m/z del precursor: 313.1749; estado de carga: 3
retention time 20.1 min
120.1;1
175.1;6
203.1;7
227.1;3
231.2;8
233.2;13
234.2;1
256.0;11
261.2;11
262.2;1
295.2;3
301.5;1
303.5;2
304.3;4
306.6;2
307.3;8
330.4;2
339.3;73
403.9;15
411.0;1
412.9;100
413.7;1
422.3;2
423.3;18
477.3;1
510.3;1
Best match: IFTDSAKR (0.99)
Theoretical neutral mass: 936.5029 Da | Error: -0.0 ppm | Matched intensity: 80% | Cleavages seen: 4 of 7 | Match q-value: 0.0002 | Protein: 5-aminoimidazole-4-carboxamide ribonucleotide transformylase (CD630_08410, Q18A34) | Residues: 208-215 | Order not shown by the fragments: T3-D4, S5-K7
Fragment ions: 412.9: y_7++, 339.3: y_6++, 403.9: y_7-H2O++, 233.2: a_2+, 261.2: b_2+, 231.2: y_4++, 307.3: precursor-H2O+++, 175.1: y_1+, 330.4: y_6-H2O++

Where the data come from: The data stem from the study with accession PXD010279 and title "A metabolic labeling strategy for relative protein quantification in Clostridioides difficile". Sampled organism(s): Clostridioides difficile 630. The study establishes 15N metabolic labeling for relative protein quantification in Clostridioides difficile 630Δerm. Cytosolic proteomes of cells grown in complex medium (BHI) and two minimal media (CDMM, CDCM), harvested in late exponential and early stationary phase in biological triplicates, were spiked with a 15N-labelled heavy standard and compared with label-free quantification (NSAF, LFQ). The sample: strain: 630Δerm; material: cells; extract: cytosolic protein fraction; medium: brain heart infusion (BHI) complex medium; time: late exponential phase; internal standard: 15N-labelled cells grown on 15N-CDCM. For digestion, trypsin was used. Measured on LTQ Orbitrap Velos (CID). The fragment scans are low resolution (about ±0.5 m/z).